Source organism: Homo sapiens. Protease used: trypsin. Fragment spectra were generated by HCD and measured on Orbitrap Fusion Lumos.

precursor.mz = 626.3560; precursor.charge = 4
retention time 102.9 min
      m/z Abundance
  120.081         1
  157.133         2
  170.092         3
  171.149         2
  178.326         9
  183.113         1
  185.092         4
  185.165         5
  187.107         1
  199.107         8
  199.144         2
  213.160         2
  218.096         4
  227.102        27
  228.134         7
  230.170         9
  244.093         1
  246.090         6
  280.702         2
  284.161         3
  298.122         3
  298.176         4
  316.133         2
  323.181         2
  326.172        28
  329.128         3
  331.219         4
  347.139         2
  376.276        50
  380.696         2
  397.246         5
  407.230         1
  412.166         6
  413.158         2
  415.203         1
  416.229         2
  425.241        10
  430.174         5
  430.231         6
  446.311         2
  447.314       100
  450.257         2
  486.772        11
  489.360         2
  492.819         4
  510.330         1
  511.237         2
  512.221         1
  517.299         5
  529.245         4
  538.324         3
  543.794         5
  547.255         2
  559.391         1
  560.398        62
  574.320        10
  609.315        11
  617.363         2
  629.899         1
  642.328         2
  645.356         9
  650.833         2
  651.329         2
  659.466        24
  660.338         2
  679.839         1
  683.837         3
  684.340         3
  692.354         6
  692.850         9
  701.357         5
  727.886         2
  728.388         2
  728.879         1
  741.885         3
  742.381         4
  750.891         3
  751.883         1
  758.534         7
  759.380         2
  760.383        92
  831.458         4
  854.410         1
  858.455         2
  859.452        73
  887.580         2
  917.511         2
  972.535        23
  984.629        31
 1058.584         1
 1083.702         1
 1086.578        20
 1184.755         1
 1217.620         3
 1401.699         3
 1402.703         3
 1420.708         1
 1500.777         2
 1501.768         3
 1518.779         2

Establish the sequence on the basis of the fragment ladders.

In neutral form, the 4+ precursor at m/z 626.3560 has a mass of 2501.395 Da.

Take water plus a proton (19.018) as the start and read the y series from the C-terminus:
y1 376.276: +357.258 = K(+229.16)
y2 447.314: +71.038 = A
y3 560.398: +113.084 = L/I
y4 659.466: +99.068 = V
y5 758.534: +99.068 = V
y6 887.580: +129.046 = E
y7 984.629: +97.049 = P
y8 1083.702: +99.073 = V
y9 1184.755: +101.053 = T
Final y -> MH+: 1317.65 = an unassigned stretch

b series, read from the N-terminus, starting from a proton (1.007):
b1 331.219: +330.212 = T with the terminal +229.16
b2 517.299: +186.080 = W
b3 574.320: +57.021 = G
b4 645.356: +71.036 = A
b5 760.383: +115.027 = D
b6 859.452: +99.069 = V
b7 972.535: +113.083 = L/I
b8 1086.578: +114.043 = N
b9 1217.620: +131.042 = M
b? 1518.779: +301.159 = an unassigned stretch

From b 1217.620, y 1184.755 and the neutral mass: 101.03 = T

Matched peptide: (tmt)-TWGADVINMTTVPEVVLAK(tmt). Calculated mass: 2501.397 Da. Caveat: nothing in these steps tells L from I.

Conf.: 99%
Fragment annotation:
171.149	internal VV-CO
185.165	internal VI-CO
199.107	internal PE-CO
199.144	internal VV
213.160	internal VI
218.096	internal NM-CO
227.102	internal PE
228.134	internal IN
230.170	intact tag
244.093	internal GAD
246.090	internal NM
280.702	y3++
298.176	internal TVP
326.172	internal VPE
329.128	internal NMT-H2O
331.219	b1
347.139	internal NMT
376.276	y1
425.241	internal VPEV
430.174	internal WGAD
447.314	y2
492.819	y7++
517.299	b2
538.324	internal PEVVL
560.398	y3
574.320	b3
617.363	a4
645.356	b4
659.466	y4
758.534	y5
760.383	b5
831.458	a6
859.452	b6
887.580	y6
972.535	b7
984.629	y7
1058.584	a8
1083.702	y8
1086.578	b8
1184.755	y9
1217.620	b9
1401.699	b11-H2O
1402.703	b11-H2O M+1
1500.777	b12-H2O
1501.768	b12-NH3
1518.779	b12